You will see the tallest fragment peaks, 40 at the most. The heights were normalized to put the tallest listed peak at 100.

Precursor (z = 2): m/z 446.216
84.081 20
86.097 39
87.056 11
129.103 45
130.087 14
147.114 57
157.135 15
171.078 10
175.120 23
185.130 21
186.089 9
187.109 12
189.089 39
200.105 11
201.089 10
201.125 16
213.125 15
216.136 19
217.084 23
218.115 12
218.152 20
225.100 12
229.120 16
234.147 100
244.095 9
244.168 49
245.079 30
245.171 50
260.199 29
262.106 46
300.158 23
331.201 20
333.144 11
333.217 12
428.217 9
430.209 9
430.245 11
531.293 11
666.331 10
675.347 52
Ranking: {"SEGSTGTPR": "98%"}
Chemical formula: C34H58N12O16 | Theoretical neutral mass: 890.4094 Da | Share of listed intensity explained: 17% | Bonds covered: 4 of 8 | Protein match: F(1)-ATPase inhibitor IF(1), mitochondrial (INH1, P01097) | Organism: Saccharomyces cerevisiae | Precursor neutral mass: 890.417 Da | Residues the ladder does not order: S1-E2, G3-S4, G6-P8
Interpreted peaks: y1 (175.120), a2 (189.089), b2 (217.084), y4 (430.245), y5 (531.293), y7 (675.347)

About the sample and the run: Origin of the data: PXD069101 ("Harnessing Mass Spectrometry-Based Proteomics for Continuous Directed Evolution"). Sample organism: Saccharomyces cerevisiae. The sample: method: nano C18 LC, Orbitrap Fusion DDA, label-free. Cleaved with trypsin. Fragmentation type: HCD.